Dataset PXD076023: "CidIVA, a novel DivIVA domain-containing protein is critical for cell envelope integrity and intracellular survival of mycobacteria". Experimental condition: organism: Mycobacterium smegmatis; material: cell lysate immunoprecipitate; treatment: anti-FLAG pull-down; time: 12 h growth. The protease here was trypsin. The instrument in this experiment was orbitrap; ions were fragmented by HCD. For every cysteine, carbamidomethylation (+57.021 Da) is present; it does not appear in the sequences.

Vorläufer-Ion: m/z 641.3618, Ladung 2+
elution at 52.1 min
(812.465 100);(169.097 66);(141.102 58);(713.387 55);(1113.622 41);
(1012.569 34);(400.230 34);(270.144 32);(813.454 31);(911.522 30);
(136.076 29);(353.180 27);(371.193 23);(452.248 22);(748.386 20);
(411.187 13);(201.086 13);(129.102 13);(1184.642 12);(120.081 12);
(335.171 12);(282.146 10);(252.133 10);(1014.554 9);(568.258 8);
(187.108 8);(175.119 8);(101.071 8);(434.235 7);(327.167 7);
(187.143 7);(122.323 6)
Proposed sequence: PATTVVALEAGPR, almost certain, 99%
Modifications: none; Monoisotopic mass: 1280.7089 Da; Explained intensity: 72%; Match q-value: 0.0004; Precursor neutral mass: 1280.709 Da; Order not shown by the fragments: P1-A2, A7-E9, A10-P12
Fragment assignments: a2 (141.102); b2 (169.097); y1 (175.119); int EA (201.086); b3-18 (252.133); b3 (270.144); b4-18 (353.180); b4 (371.193); y4 (400.230); b5-18 (452.248); y7 (713.387); y8 (812.465); y9 (911.522); y10 (1012.569); y11 (1113.622)